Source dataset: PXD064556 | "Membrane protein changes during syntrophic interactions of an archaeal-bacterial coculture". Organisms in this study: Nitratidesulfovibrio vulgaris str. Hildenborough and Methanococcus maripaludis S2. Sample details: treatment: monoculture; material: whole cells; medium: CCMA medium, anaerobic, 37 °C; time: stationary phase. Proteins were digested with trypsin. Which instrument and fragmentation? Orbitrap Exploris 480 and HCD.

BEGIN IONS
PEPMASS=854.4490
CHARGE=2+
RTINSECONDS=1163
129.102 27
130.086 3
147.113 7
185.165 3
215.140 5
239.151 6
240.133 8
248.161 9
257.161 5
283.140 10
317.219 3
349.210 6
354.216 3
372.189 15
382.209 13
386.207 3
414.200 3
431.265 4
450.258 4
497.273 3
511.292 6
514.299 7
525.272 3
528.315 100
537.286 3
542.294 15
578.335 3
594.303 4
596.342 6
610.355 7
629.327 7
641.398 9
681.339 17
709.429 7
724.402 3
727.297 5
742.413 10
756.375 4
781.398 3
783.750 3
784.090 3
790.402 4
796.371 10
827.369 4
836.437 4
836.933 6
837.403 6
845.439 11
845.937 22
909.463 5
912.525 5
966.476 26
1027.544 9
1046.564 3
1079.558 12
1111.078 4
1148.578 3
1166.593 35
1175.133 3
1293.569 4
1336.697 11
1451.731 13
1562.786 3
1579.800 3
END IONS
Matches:
1) KQDGISLGLDSGSTTTK, 0.99
Matched intensity: 58% | From protein: 2-hydroxyglutaryl-CoA dehydratase (Component A) related protein (MMP0608, Q6LZL6) | Location: 143-159 | Observed mass: 1706.883 Da
Fragment matches:
147.11 y1 +K
248.16 y2 +T
349.21 y3 +T
450.26 y4 +T
537.29 y5 +S
594.30 y6 +G
681.34 y7 +S
796.37 y8 +D
909.46 y9 +L
966.48 y10 +G
1079.56 y11 +L
1166.59 y12 +S
1336.70 y14 +GI
1451.73 y15 +D
1579.80 y16 +Q
790.40 y16++
257.16 b2 +KQ
372.19 b3 +D
542.29 b5 +GI
629.33 b6 +S
742.41 b7 +L
912.53 b9 +GL
1027.54 b10 +D
781.40 b16++
129.10 y1-H2O
130.09 y1-NH3
1148.58 y12-H2O
239.15 b2-H2O
240.13 b2-NH3
525.27 b5-NH3
724.40 b7-H2O
514.30 a5
845.44 precursor-H2O++
845.94 precursor-NH3++
414.20 internal-QDGI